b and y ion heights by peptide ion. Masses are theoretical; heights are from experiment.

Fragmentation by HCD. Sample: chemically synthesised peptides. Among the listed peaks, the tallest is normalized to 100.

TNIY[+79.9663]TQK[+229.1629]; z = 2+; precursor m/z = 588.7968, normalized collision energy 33
(216.098 100) b(2)
(329.182 20) b(3)
(376.276 60) y(1)
(481.251 29) y(5)^2+
(504.334 37) y(2)
(572.212 9) b(4)
(605.382 92) y(3)
(848.412 74) y(4)
(961.496 14) y(5)

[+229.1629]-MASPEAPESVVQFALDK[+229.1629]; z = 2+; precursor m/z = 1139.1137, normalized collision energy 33
(361.211 35) b(1)
(376.276 100) y(1)
(432.248 47) b(2)
(491.303 31) y(2)
(519.280 89) b(3)
(604.387 19) y(3)
(675.424 23) y(4)
(731.411 5) y(11)^2+
(745.375 45) b(5)
(766.930 2) y(12)^2+
(816.412 62) b(6)
(822.492 20) y(5)
(879.977 6) y(14)^2+
(923.493 2) y(15)^2+
(950.551 17) y(6)
(1042.508 9) b(8)
(1049.619 17) y(7)
(1129.540 7) b(9)
(1148.688 5) y(8)
(1228.608 8) b(10)
(1235.720 7) y(9)
(1327.677 7) b(11)
(1364.762 1) y(10)
(1455.735 5) b(12)
(1461.815 26) y(11)
(1532.852 8) y(12)
(1602.803 2) b(13)
(1661.895 1) y(13)
(1673.841 2) b(14)
(1758.948 10) y(14)
(1786.925 1) b(15)
(1845.980 3) y(15)
(1901.952 4) b(16)
(1917.017 1) y(16)

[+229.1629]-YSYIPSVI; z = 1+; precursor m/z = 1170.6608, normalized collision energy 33
(231.170 1) y(2)
(393.234 13) b(1)
(415.255 6) y(4)
(480.266 28) b(2)
(528.339 1) y(5)
(643.329 100) b(3)
(756.413 74) b(4)
(853.466 1) b(5)
(940.498 6) b(6)
(1039.566 3) b(7)

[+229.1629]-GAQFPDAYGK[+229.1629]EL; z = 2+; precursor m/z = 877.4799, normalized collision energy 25
(287.192 8) b(1)
(358.229 15) b(2)
(486.287 40) b(3)
(618.402 6) y(3)
(633.356 92) b(4)
(675.424 21) y(4)
(734.388 3) y(11)^2+
(747.411 41) b(10)^2+
(811.933 82) b(11)^2+
(838.487 14) y(5)
(845.435 100) b(6)
(909.524 91) y(6)
(916.473 10) b(7)
(1024.551 4) y(7)
(1079.536 7) b(8)
(1121.604 72) y(8)
(1136.557 3) b(9)
(1268.672 16) y(9)
(1396.731 8) y(10)